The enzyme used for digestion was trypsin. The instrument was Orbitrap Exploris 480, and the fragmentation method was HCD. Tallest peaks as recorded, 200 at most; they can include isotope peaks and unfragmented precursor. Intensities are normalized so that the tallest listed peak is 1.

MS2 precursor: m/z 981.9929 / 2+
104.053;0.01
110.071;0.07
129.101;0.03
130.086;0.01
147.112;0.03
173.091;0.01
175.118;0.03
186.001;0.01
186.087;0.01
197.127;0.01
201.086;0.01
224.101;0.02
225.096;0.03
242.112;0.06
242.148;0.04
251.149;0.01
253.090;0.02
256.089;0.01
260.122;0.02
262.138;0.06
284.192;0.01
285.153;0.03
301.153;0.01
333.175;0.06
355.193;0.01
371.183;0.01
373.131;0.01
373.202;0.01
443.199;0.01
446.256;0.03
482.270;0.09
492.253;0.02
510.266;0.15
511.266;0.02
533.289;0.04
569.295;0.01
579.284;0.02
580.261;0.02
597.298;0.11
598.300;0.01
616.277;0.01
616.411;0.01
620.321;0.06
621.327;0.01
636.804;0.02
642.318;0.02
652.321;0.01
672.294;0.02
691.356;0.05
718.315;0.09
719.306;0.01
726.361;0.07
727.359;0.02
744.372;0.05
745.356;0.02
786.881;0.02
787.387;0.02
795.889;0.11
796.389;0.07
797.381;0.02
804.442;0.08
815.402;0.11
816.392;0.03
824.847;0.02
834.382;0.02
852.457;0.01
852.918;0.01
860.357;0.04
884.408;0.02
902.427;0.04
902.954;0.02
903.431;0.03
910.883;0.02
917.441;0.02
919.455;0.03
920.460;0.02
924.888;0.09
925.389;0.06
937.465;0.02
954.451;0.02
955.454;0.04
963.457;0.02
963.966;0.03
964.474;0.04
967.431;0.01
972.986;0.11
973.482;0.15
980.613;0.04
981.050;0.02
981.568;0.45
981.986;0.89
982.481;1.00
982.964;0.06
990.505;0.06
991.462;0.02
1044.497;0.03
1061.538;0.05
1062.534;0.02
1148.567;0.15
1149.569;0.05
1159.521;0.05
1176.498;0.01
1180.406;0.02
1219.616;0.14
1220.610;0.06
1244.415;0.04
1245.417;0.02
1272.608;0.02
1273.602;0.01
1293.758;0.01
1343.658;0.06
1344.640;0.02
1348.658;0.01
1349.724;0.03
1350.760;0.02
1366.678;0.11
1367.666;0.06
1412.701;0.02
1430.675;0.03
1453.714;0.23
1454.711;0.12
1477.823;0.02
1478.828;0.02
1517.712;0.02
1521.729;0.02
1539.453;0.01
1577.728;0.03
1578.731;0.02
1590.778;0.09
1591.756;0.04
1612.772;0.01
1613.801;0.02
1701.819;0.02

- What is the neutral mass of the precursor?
  1961.971 Da [(m/z − 1.00728) × 2].

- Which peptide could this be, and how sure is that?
    ASTLHSFASAADLASSLADK	0.99

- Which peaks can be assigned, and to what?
  982.481 = p^2 13C, 981.986 = p^2, 1453.714 = y15, 973.482 = b10, 510.266 = b5, 1148.567 = y12, 1219.616 = y13, 1454.711 = y15 13C, 795.889 = y16^2, 972.986 = p-18^2, 597.298 = b6, 1366.678 = y14, 815.402 = b8, 1590.778 = y16, 482.270 = a5, 804.442 = y8, 796.389 = y16^2 13C, 110.071 = immonium H, 726.361 = b7-18, 620.321 = y6, 333.175 = y3, 990.505 = y10, 242.112 = b3-18, 1343.658 = b14, 1220.610 = y13 13C, 262.138 = y2, 744.372 = b7, 1149.569 = y12 13C, 1061.538 = y11, 691.356 = y7, 1159.521 = b12, 533.289 = y5, 902.427 = b9, 955.454 = b10-18, 919.455 = y9, 147.112 = y1, 1044.497 = b11, 129.101 = y1-18, 446.256 = y4, 903.431 = b9 13C, 1430.675 = b15, 225.096 = int(HS), 1272.608 = b13, 511.266 = b5 13C, 884.408 = b9-18, 260.122 = b3, 1062.534 = y11 13C, 797.381 = b8-18, 636.804 = b13^2, 1701.819 = b18, 787.387 = y16-17^2, 937.465 = y19-18^2, 580.261 = b12^2, 902.954 = y18^2, 727.359 = b7-18 13C, 492.253 = b5-18, 1412.701 = b15-18, 786.881 = y16-18^2, 579.284 = b6-18, 920.460 = y9 13C, 1517.712 = b16, 1273.602 = b13 13C, 1348.658 = y14-18, 1612.772 = b17-18, 443.199 = int(HSFA), 355.193 = b4-18, 130.086 = y1-17, 251.149 = int(LH), 621.327 = y6 13C, 598.300 = b6 13C, 373.202 = b4

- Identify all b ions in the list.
  b3, b4, b5, b6, b7, b8, b9, b10, b11, b12, b13, b14, b15, b16 and b18.

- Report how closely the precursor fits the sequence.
  The theoretical m/z is 981.9920, which gives an error of +0.9 ppm.

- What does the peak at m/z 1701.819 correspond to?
  The peak at m/z 1701.819 is b18: the first 18 residues (ASTLHSFASAADLASSLA), charge 1+.